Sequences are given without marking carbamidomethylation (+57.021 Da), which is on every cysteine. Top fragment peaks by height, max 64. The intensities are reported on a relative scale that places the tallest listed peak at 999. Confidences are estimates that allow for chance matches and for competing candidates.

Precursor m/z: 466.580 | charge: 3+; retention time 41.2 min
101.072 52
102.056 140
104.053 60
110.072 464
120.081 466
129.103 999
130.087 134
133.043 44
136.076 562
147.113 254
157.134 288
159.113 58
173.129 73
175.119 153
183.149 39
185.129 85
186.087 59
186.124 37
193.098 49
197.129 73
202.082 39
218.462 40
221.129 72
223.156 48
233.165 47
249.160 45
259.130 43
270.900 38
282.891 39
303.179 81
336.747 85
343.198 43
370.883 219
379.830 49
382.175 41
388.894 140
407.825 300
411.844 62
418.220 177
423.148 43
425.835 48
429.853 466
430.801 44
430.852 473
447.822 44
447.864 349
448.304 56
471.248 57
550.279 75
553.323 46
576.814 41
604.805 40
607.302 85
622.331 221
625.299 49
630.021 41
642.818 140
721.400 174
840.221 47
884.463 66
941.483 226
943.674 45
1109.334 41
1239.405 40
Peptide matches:
1. IANSAGYVGDRFK, probability 90%
Molecular formula: C62H96N18O19 | Cleavages seen: 8 of 12 | Taxon: Homo sapiens | Residues whose order the peaks leave open: S4-A5, G9-F12
What each peak is:
immonium F: 120.081
y1-H2O: 129.103
y1-NH3: 130.087
immonium Y: 136.076
y1: 147.113
a2: 157.134
b2: 185.129
y8++: 471.248
y10++: 550.279
y11++: 607.302
y5: 622.331
y12++: 642.818
y6: 721.400
y7: 884.463
y8: 941.483

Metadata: Biological source: Homo sapiens. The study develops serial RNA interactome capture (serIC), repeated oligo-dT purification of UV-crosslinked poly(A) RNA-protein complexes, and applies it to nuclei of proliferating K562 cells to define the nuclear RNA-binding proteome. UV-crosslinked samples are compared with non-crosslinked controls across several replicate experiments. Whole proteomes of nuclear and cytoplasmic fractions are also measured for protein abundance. K562 nuclei, UV-crosslinked (0.4 J/cm2) or not; serial poly(A) capture, RNase digestion; trypsin; direct injection or SAX pH fractions (or SCX for nuclear/cytoplasmic proteomes); nanoLC C18 180 min, Q Exactive Plus, DDA top12. Recorded for this sample: strain: K562; material: nuclear fraction; extract: total protein; method: nanoLC-MS/MS Q Exactive Plus, data-dependent. Proteins were digested with trypsin. The spectra were recorded with HCD fragmentation.